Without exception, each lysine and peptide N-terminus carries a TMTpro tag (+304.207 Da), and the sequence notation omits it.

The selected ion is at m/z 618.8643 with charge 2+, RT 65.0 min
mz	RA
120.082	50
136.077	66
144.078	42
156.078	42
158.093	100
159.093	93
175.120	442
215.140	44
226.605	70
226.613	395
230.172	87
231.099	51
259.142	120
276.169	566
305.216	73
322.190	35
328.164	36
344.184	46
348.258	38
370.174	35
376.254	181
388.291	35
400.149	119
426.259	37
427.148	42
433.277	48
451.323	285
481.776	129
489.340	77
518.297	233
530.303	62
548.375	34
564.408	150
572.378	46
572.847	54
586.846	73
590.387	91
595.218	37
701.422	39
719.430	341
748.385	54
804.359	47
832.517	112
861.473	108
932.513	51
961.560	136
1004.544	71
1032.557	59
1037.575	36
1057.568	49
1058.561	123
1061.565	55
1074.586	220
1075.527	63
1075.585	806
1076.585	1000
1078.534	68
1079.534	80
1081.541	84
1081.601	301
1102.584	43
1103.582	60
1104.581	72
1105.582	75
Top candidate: ALTELETR
Reliability: 99%
Molecular formula: C47[13C]7H94N12[15N]2O18 | Calculated monoisotopic mass: 1235.7046 Da | Mass error: +7.6 ppm | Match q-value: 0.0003 | Protein: Centrosomal protein of 120 kDa (Cep120, Q7TSG1) | Residues: 718-725 | Protein's organism: Mus musculus | Neutral mass: 1235.714 Da | Order taken from the database: none
Identified fragments: 175.120: y1 +R, 276.169: y2 +T, 518.297: y4 +LE, 748.385: y6 +TE, 861.473: y7 +L, 376.254: b1 +A, 489.340: b2 +L, 590.387: b3 +T, 719.430: b4 +E, 832.517: b5 +L, 961.560: b6 +E, 158.093: y1-NH3, 259.142: y2-NH3, 572.378: b3-H2O, 701.422: b4-H2O, 348.258: a1, 344.184: internal LTE, 305.216: whole tag

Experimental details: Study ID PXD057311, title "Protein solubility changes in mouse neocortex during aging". Sample from Mus musculus. Conditions of this sample: run type: fraction series; material: neocortex; fraction: basic pH fraction 54. Peptides were produced with trypsin as the protease. These are HCD spectra acquired on Orbitrap Exploris 480.